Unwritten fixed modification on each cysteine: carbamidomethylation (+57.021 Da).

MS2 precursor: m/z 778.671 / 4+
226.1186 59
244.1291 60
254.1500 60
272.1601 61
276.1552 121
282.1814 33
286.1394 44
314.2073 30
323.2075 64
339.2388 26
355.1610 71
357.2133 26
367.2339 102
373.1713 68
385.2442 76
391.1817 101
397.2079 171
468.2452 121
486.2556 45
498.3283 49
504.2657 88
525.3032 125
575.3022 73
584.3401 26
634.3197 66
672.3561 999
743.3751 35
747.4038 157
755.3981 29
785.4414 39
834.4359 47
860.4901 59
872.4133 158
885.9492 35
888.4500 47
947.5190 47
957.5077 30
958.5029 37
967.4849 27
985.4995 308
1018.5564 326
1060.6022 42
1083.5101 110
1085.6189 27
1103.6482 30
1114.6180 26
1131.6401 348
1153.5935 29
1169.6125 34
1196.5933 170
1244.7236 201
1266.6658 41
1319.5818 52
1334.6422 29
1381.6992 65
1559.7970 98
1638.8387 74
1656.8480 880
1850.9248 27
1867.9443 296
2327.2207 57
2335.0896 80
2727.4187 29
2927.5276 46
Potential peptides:
1. ALSLIYNKDLLPNPPKTW(kyn)EEIPALDKE, good, 85%
Mods: oxidation to kynurenine on W18 | Calculated monoisotopic mass: 3110.6540 Da | Bond coverage: 17 of 26 | Protein's organism: Escherichia coli | Measured neutral mass: 3110.655 Da
Identified fragments:
mz,ion
672.3561,y6
1656.8480,y14
1131.6401,b10
1018.5564,b9
1867.9443,y16
1244.7236,b11
397.2079,internal PALD
525.3032,internal PALDK
276.1552,y2
367.2339,b4-H2O
391.1817,y3
1559.7970,y13
504.2657,y4
385.2442,b4
1638.8387,y14-H2O
575.3022,y5
373.1713,y3-H2O
323.2075,internal PPK
272.1601,b3
254.1500,b3-H2O
244.1291,internal KD
2327.2207,b20
498.3283,b5
2927.5276,y25
486.2556,y4-H2O
785.4414,y7
743.3751,internal PPKTW(kyn)E
885.9492,y15^2
282.1814,internal IPA
1103.6482,a10
314.2073,internal LSL
2727.4187,y23
1334.6422,y11
1850.9248,y16-NH3
357.2133,internal KDL
1114.6180,b10-NH3

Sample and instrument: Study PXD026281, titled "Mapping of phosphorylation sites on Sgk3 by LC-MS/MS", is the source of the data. The material is from Homo sapiens. The sample: strain: HEK 293T cells (expression host); material: purified recombinant Sgk3 protein; extract: GluC digest. Digested with Glu-C. Which instrument? Q Exactive. Multiply charged fragments may be listed at their singly charged m/z, since the data were charge-deconvoluted.